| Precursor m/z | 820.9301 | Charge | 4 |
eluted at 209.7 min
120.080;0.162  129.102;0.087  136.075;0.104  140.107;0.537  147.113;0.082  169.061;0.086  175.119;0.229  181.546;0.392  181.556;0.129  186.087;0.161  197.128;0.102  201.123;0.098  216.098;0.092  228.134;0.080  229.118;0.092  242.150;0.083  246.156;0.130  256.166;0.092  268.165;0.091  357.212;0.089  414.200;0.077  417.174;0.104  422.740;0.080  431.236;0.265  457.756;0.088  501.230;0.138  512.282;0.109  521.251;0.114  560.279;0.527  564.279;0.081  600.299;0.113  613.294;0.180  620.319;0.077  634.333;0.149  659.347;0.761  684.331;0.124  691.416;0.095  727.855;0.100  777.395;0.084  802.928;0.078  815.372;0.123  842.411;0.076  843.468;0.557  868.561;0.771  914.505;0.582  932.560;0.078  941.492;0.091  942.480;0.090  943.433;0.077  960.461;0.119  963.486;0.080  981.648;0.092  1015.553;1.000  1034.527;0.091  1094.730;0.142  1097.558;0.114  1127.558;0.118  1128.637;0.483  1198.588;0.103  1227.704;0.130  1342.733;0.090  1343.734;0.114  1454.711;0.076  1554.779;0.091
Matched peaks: 175.12: y1, 246.16: y2, 431.24: y4, 560.28: y5, 659.35: y6, 843.47: y7, 914.51: y8, 457.76: y8(2+), 1015.55: y9, 1128.64: y10, 1227.70: y11, 1342.73: y12, 186.09: b2, 417.17: b5, 613.29: b7, 684.33: b8, 815.37: b9, 943.43: b10, 1127.56: b11, 564.28: b11(2+), 1198.59: b12, 1454.71: b14, 727.86: b14(2+), 777.40: b15(2+), 169.06: b2-NH3, 197.13: internal-PV, 201.12: internal-LD-CO, 216.10: internal-SQ, 228.13: internal-QV, 229.12: internal-LD, 256.17: internal-K(prop)A, 268.17: internal-PVA, 357.21: internal-TAK(prop), 414.20: internal-QGLD, 512.28: internal-QK(prop)AQ, 1343.73: y12+i
Call: GQGSSPVAMQK(prop)AQQVSQGLDVLTAK(prop)VENAAR
Match confidence: fairly confident, 90%
Mods: propionylation on K11 and propionylation on K25; Molecular formula: C138H234N42O48S; Theoretical neutral mass: 3279.6881 Da; Share of listed intensity explained: 63%; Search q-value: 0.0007; Protein: Vinculin (VCL, P18206); Residues: 342-372; Precursor neutral mass: 3279.691 Da; Residues whose order the peaks leave open: G1-Q2, G3-S5, P6-V7, S16-L19, N28-A29

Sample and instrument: The study covers Escherichia coli and Homo sapiens. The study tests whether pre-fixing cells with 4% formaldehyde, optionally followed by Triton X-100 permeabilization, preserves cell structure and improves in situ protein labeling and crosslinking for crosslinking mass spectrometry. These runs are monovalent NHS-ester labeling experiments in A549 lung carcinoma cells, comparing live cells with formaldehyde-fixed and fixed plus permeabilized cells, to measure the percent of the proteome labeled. Experimental condition: strain: A549; material: cells; treatment: no fixation; dose: 1 mM labeling reagent; time: 30 min labeling; medium: Ham's F-12K with 10% FBS. Protein cleavage by trypsin. The fragmentation method was HCD, and the measurements were made on Orbitrap Eclipse.